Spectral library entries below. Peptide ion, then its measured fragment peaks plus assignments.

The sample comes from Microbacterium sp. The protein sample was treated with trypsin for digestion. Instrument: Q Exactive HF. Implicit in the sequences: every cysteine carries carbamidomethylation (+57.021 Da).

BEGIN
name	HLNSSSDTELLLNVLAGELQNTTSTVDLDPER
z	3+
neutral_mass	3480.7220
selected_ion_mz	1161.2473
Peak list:
* 242.150:6% <internal-LQ>
* 243.110:2% <internal-QN>
* 251.149:7% <b2>
* 258.111:3% <internal-AGE>
* 286.142:2%
* 302.528:3%
* 327.203:3% <internal-LNV>
* 341.217:3% <internal-LLN>
* 371.192:3% <internal-ELQ>
* 384.189:2% <y3-NH3>
* 401.215:100% <y3>
* 516.241:25% <y4>
* 629.325:9% <y5>
* 741.306:2% <b7>
* 744.354:23% <y6>
* 762.396:3% <b14²⁺>
* 843.415:7% <y7>
* 944.474:6% <y8>
* 971.405:13% <b9>
* 972.422:6%
* 995.479:2%
* 1031.491:10% <y9>
* 1032.511:7%
* 1084.494:27% <b10>
* 1132.548:13% <y10>
* 1197.574:20% <b11>
* 1233.594:8% <y11>
* 1310.653:16% <b12>
* 1312.635:2%
* 1330.619:3% <y12-NH3>
* 1347.638:21% <y12>
* 1348.624:10%
* 1424.700:9% <b13>
* 1458.682:6% <y13-NH3>
* 1475.697:8% <y13>
* 1523.777:13% <b14>
* 1588.779:8% <y14>
* 1636.856:10% <b15>
* 1638.887:2%
* 1707.889:8% <b16>
* 1717.814:2% <y15>
* 1774.846:8% <y16>
* 1775.877:13%
* 1845.876:7% <y17>
* 1894.006:2%
* 1894.972:2%
END
Confidence: very strong, 99%

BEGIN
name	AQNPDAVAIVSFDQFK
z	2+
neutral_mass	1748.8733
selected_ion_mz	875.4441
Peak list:
* 129.103:11% <y1-H2O>
* 143.119:2%
* 147.113:4% <y1>
* 166.050:11%
* 172.108:3% <a2>
* 175.119:9%
* 183.076:46% <b2-NH3>
* 185.092:3% <internal-PD-CO>
* 195.077:3%
* 200.103:100% <b2>
* 211.145:3%
* 212.103:8% <internal-NP>
* 213.087:13% <internal-PD>
* 225.098:3%
* 226.083:7%
* 226.119:5%
* 230.113:8%
* 243.109:8% <internal-QN>
* 269.125:3%
* 284.124:22% <internal-PDA>
* 284.195:3% <internal-VAI>
* 292.094:3%
* 294.182:10% <y2>
* 297.119:24% <b3-NH3>
* 314.146:28% <b3>
* 327.129:3% <internal-NPD>
* 337.189:3%
* 350.134:3% <internal-SFD>
* 355.156:3%
* 355.199:5%
* 381.141:8%
* 383.193:15% <internal-PDAV>
* 398.168:14% <internal-NPDA>
* 405.214:5% <y3-NH3>
* 422.241:9% <y3>
* 426.234:3%
* 454.229:9% <internal-PDAVA>
* 480.209:3%
* 497.237:5%
* 509.199:11% <b5-NH3>
* 537.271:11% <y4>
* 551.249:4%
* 567.314:11% <internal-PDAVAI>
* 568.273:5%
* 580.236:4% <b6-NH3>
* 597.258:8% <b6>
* 666.381:3%
* 679.306:9% <b7-NH3>
* 684.335:15% <y5>
* 771.365:45% <y6>
* 870.433:47% <y7>
* 983.518:34% <y8>
* 1054.557:77% <y9>
* 1153.630:31% <y10>
* 1224.663:22% <y11>
* 1339.689:9% <y12>
* 1418.758:5%
* 1436.742:75% <y13>
* 1550.808:16%
* 1689.844:3%
END
Confidence: very strong, 99%

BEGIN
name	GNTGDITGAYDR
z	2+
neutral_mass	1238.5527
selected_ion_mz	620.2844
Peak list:
* 86.097:22% <imm L/I>
* 116.071:3%
* 127.051:19%
* 129.102:5%
* 155.045:18% <b2-NH3>
* 159.077:4% <internal-TG>
* 172.071:43% <b2>
* 175.120:44% <y1>
* 227.115:6%
* 255.110:5% <b3-H2O>
* 256.093:19% <b3-NH3>
* 267.108:4%
* 273.120:13% <b3>
* 274.104:24% <internal-TGD>
* 290.147:4% <y2>
* 341.179:4%
* 410.133:12%
* 427.156:12% <b5-H2O>
* 428.142:13% <b5-NH3>
* 453.209:7% <y3>
* 524.247:10% <y4>
* 581.268:60% <y5>
* 682.316:100% <y6>
* 795.400:42% <y7>
* 910.432:29% <y8>
* 967.443:49% <y9>
* 1068.496:20% <y10>
END
Confidence: very strong, 99%

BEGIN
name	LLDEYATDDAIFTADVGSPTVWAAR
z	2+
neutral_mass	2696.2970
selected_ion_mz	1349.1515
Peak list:
* 199.181:5% <a2>
* 227.177:7% <b2>
* 245.078:8% <internal-DE>
* 246.157:16% <y2>
* 317.194:19% <y3>
* 342.203:9% <b3>
* 358.161:7% <internal-LDE>
* 408.144:24% <internal-DEY>
* 479.180:7% <internal-DEYA>
* 498.216:5%
* 503.276:23% <y4>
* 521.219:11%
* 592.258:5%
* 606.311:5% <y12-H2O²⁺>
* 800.441:46% <y7>
* 887.481:16% <y8>
* 888.472:15%
* 944.496:69% <y9>
* 994.375:6%
* 1036.452:6% <b9>
* 1043.557:37% <y10>
* 1089.477:8% <b10-H2O>
* 1107.494:15% <b10>
* 1158.585:37% <y11>
* 1159.602:21%
* 1229.627:27% <y12>
* 1330.676:54% <y13>
* 1477.745:94% <y14>
* 1478.750:100% <y14 13C>
* 1583.813:5%
* 1590.828:30% <y15>
* 1661.859:17% <y16>
* 1776.864:14% <y17>
* 1777.906:23%
* 1891.931:6% <y18>
* 1892.940:15%
* 1992.959:17% <y19>
* 1993.943:31%
* 2064.977:18%
END
Confidence: very strong, 99%